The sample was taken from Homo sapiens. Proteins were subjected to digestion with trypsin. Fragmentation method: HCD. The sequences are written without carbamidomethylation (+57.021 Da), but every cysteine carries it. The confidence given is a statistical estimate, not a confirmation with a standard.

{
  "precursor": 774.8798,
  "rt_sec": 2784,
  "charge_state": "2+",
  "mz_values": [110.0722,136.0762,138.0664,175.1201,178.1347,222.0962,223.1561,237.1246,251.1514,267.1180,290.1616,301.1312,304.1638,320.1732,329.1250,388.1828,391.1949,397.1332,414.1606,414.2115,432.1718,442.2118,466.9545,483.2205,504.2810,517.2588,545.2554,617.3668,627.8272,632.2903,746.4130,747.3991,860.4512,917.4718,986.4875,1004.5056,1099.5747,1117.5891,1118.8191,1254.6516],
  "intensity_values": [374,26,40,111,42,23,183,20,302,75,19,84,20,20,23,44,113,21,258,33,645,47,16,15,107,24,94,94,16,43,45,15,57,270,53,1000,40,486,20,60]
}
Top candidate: MYHLSGNEIISER [firm, 99%]
Modified residues: none
Calculated mass: 1547.7402 Da
Precursor mass error: +3.1 ppm
Protein match: Kelch-like protein 6 (KLHL6, Q8WZ60)
Position in protein: 296-308
Organism: Homo sapiens
Measured neutral mass: 1547.745 Da
Order not shown by the fragments: M1-Y2
Explained peaks:
y9: 1004.5056
b3: 432.1718
y10: 1117.5891
Imm-H: 110.0722
HL internal: 251.1514
y8: 917.4718
b3-18: 414.1606
HL-28 internal: 223.1561
y3: 391.1949
y1: 175.1201
y4: 504.2810
b4: 545.2554
y5: 617.3668
YH internal: 301.1312
a2: 267.1180
y11: 1254.6516
y7: 860.4512
y9-18: 986.4875
y6: 746.4130
b5: 632.2903
y10-18: 1099.5747
Imm-Y: 136.0762
a4: 517.2588
y2: 304.1638
y11(2+): 627.8272